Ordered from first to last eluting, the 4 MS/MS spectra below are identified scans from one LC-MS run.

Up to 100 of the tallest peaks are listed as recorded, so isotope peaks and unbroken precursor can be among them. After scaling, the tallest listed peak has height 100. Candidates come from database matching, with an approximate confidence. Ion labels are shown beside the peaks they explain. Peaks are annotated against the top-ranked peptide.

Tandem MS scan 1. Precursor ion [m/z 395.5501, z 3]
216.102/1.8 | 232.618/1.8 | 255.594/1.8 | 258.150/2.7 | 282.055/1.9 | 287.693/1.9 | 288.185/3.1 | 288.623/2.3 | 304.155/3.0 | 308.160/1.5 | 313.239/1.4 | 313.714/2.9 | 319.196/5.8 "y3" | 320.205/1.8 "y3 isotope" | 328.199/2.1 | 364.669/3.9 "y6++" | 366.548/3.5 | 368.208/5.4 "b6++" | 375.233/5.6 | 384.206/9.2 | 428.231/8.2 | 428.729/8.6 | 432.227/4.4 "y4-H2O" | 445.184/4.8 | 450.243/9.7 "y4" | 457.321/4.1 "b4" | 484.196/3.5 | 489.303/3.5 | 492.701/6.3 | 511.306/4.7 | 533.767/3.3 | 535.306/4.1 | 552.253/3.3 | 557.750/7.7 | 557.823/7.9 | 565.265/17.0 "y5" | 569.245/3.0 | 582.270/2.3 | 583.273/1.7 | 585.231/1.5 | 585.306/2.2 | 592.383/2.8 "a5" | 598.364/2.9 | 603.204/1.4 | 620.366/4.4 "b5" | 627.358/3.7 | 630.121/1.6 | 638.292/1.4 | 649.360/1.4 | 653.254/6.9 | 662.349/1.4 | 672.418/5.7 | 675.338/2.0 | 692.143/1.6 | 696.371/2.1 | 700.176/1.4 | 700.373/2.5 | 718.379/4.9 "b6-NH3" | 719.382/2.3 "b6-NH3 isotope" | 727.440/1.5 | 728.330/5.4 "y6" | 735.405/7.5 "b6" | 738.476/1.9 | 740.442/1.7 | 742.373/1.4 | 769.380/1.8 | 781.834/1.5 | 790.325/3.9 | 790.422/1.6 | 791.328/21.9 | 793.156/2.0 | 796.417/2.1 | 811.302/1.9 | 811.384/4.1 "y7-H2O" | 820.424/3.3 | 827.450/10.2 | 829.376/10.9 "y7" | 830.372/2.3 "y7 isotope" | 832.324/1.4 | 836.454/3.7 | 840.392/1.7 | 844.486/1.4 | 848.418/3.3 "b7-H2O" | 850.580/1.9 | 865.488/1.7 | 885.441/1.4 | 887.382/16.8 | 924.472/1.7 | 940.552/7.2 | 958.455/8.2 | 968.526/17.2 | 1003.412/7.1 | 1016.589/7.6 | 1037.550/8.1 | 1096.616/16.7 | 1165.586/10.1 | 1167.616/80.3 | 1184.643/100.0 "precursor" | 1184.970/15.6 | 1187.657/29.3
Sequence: KVKTYDMTAK (fairly confident, 90%)
Formula: C52H89N13O16S; Mass error: +1.2 ppm; Backbone bonds with an ion: 5 of 9

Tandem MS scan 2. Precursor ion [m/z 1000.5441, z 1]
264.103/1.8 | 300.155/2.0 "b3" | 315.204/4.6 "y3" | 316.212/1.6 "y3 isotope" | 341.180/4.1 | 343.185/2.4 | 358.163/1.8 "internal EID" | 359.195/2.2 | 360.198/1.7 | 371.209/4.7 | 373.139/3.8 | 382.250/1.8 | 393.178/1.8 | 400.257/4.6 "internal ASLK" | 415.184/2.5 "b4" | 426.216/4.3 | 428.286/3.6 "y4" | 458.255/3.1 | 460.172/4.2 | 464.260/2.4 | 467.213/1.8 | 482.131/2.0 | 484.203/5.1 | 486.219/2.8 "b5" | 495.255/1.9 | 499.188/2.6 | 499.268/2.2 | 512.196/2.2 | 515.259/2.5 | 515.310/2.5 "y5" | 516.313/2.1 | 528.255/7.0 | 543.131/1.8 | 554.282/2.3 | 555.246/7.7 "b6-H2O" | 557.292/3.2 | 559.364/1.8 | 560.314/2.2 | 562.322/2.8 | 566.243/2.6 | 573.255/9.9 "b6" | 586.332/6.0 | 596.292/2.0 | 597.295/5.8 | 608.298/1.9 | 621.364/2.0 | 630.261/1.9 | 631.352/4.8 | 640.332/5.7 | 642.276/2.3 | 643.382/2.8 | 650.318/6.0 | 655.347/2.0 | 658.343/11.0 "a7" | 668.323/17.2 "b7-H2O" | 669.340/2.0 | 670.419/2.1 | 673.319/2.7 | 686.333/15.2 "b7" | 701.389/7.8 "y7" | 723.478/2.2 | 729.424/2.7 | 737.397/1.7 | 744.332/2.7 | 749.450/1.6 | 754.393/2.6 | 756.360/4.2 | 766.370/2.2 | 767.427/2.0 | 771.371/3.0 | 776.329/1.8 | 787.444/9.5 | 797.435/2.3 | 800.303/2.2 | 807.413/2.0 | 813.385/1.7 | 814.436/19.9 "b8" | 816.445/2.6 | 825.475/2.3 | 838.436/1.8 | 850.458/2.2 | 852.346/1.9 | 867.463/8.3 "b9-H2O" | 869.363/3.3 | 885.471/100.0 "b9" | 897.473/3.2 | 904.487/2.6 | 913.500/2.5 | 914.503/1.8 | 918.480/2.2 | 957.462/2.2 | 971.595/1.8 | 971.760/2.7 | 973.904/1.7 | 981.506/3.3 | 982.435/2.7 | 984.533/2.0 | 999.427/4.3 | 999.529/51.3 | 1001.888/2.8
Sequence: GEIDASLKAP (confident, 99%)
Formula: C43H73N11O16; Mass error: +13.1 ppm; Backbone bonds with an ion: 7 of 9

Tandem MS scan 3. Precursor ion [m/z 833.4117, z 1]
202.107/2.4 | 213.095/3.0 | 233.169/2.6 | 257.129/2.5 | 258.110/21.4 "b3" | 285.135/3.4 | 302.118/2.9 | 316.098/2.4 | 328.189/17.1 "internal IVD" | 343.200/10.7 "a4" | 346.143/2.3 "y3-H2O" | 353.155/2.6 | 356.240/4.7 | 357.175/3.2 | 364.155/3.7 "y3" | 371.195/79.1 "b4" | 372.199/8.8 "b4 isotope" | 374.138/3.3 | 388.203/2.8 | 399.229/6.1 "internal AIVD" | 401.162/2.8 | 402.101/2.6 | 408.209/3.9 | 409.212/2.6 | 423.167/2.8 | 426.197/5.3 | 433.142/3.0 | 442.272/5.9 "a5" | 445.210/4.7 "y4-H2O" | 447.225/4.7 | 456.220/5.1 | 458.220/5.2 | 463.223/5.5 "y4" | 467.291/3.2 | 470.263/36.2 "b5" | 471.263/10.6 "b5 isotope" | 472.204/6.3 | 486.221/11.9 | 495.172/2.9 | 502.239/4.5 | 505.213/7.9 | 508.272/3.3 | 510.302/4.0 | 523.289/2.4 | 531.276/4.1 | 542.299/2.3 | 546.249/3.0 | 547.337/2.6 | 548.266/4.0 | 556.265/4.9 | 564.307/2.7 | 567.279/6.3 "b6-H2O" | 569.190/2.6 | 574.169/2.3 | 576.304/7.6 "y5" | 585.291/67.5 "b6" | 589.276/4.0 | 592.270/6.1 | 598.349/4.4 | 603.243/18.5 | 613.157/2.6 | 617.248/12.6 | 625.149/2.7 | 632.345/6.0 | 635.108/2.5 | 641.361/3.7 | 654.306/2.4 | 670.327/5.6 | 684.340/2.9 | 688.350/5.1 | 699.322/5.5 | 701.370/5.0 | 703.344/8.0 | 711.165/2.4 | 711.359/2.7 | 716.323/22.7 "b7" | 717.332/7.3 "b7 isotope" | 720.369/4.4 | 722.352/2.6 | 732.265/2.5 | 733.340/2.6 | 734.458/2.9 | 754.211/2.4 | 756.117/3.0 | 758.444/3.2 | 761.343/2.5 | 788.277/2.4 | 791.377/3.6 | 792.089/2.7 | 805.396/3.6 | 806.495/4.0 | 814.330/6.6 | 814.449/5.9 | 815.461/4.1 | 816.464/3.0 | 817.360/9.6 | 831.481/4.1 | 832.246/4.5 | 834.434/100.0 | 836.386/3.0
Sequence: DAAIVDMV (confident, 99%)
Formula: C35H60N8O13S; Mass error: +5.2 ppm; Backbone bonds with an ion: 5 of 7

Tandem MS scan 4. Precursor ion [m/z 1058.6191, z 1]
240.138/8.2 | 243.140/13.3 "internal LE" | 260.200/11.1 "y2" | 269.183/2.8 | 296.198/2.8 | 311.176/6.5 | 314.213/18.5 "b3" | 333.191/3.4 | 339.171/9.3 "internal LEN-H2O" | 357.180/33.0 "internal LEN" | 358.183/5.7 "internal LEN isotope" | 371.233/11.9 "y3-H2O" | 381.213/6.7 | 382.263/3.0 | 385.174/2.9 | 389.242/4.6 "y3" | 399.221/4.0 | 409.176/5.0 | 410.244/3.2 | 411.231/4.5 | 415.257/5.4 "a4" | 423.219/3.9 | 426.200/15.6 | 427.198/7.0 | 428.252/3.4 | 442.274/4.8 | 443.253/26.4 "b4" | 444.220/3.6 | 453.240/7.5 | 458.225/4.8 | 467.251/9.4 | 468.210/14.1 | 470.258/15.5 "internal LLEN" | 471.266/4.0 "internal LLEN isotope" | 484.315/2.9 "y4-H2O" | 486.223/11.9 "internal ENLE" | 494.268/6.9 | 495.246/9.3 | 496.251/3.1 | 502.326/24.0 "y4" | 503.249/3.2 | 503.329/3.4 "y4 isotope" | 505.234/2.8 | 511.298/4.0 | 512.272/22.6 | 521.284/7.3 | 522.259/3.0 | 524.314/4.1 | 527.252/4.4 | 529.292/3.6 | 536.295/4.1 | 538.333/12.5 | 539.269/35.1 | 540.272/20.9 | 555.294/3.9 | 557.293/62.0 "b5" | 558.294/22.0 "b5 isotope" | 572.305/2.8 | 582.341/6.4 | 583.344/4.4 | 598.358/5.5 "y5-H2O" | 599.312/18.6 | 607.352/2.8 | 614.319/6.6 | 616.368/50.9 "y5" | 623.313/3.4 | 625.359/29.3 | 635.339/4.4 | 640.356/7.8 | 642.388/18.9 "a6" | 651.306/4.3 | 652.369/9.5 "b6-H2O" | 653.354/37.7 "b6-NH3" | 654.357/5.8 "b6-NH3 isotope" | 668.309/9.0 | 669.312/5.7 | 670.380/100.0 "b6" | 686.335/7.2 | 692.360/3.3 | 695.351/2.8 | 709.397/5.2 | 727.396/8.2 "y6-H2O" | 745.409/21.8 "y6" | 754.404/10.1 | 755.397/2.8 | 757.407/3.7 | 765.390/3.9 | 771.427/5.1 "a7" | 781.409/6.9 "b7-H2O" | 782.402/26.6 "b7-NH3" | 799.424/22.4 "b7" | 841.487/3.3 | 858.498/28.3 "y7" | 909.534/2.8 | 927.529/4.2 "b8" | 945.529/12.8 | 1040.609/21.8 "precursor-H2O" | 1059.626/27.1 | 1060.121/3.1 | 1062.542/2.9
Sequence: SLLENLEKI (fairly confident, 85%); LSLENLEKI (doubtful, 5%)
Formula: C47H83N11O16; Mass error: +9.3 ppm; Backbone bonds with an ion: 7 of 8

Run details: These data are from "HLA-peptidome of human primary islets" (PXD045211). The biological source of the sample is Homo sapiens. The study asks how interferon-alpha changes the HLA class I peptide repertoire presented by pancreatic beta cells, relevant to type 1 diabetes. This dataset holds the validation arm: HLA-I-bound peptides eluted from untreated primary human islet preparations from two non-diabetic donors, each injected twice. Conditions of this sample: material: pancreatic islets; clinical group: non-diabetic donor; treatment: none (untreated); extract: HLA class I-bound peptides (W6/32 immunoprecipitation). Enzyme field: none; sample not digested. Data acquired on timsTOF SCP.